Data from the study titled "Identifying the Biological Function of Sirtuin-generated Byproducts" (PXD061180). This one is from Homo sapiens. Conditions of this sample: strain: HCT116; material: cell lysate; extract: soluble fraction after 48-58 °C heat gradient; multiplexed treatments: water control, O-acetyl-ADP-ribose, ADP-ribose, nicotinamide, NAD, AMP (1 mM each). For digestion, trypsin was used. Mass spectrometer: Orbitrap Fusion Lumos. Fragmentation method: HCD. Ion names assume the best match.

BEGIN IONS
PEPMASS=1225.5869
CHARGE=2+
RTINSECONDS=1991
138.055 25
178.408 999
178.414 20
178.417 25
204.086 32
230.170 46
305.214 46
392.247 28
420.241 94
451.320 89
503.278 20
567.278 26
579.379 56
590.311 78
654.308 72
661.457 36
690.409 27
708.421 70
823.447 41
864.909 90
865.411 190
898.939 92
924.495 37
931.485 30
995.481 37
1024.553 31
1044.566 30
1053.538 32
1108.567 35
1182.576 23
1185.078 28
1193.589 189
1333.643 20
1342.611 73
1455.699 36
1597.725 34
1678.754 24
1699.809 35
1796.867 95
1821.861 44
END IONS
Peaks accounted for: 451.320 (y1 +K[+304.2071]) | 579.379 (y2 +Q) | 708.421 (y3 +E) | 823.447 (y4 +D) | 924.495 (y5 +T) | 1053.538 (y6 +E) | 1182.576 (y7 +E) | 1342.611 (y8 +C[+57.0215]) | 1455.699 (y9 +I) | 1699.809 (y11 +PF) | 1796.867 (y12 +P) | 898.939 (y12++) | 420.241 (b1 +[+304.2071]-D) | 567.278 (b2 +M[+15.9949]) | 654.308 (b3 +S) | 995.481 (b6 +PPF) | 1108.567 (b7 +I) | 690.409 (y3-H2O) | 503.278 (b2-CH4SO) | 590.311 (b3-CH4SO) | 931.485 (b6-CH4SO) | 1044.566 (b7-CH4SO) | 1333.643 (b9-CH4SO) | 1678.754 (b12-CH4SO) | 392.247 (a1) | 1193.589 (prec-CH4SO++) | 305.214 (whole tag)
Match: [+304.2071]-DM[+15.9949]SPPFIC[+57.0215]EETDEQK[+304.2071]
P(correct): 99%
Monoisotopic mass: 2449.1638 Da; Precursor mass error: -1.9 ppm; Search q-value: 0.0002; From protein: EH domain-binding protein 1 (EHBP1, Q8NDI1); Species: Homo sapiens; Measured neutral mass: 2449.159 Da; Order not shown by the fragments: P5-F6